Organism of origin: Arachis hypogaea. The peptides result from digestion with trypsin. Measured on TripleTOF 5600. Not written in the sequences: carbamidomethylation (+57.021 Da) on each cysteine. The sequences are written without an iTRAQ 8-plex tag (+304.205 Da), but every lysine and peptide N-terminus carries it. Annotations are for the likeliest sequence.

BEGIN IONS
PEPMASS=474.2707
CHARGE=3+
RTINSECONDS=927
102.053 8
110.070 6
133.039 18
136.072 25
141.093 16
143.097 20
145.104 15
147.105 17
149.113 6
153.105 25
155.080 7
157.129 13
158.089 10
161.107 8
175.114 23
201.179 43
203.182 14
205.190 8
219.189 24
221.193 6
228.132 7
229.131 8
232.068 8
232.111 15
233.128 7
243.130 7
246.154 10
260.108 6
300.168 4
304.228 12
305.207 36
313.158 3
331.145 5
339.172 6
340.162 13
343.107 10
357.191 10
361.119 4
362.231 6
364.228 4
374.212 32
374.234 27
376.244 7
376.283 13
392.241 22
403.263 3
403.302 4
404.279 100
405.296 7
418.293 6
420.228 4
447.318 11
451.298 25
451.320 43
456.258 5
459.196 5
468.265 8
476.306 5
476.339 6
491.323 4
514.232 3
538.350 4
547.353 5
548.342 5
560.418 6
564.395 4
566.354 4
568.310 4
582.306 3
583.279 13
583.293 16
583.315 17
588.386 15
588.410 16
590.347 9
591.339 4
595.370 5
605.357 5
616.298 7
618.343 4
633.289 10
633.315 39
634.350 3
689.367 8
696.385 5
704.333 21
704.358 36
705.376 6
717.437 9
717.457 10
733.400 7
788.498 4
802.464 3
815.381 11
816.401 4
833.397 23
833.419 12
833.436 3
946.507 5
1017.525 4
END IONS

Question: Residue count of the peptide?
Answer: 10 amino acid residues.

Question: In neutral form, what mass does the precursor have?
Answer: Take the m/z, subtract 1.00728, multiply what remains by 3, and you get 1419.790 Da.

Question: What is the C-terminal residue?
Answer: Arginine, i.e. R.

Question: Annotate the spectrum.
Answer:
y2+ +AR: 246.154
y3+ +Q: 374.212
y5+ +CV: 633.315
y6+ +A: 704.358
y7+ +E: 833.397
y9+ +AL: 1017.525
b1+ +V: 404.279
b3+ +AL: 588.410
b4+ +E: 717.437
y1-NH3+: 158.089
y2-NH3+: 229.131
y3-NH3+: 357.191
y4-NH3+: 456.258
y5-NH3+: 616.298
y7-H2O+: 815.381
a1+: 376.283
a2+: 447.318
a3+: 560.418
precursor-H2O+++: 468.265
int. ACV: 331.145
int. EAC-H2O: 343.107
int. EAC: 361.119

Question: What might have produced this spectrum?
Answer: VALEACVQAR
Probability: 99%

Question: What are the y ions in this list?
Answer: y2, y3, y5, y6, y7 and y9.

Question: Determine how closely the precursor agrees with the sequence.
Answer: The deviation from the calculated m/z of 474.2676 is +6.5 ppm.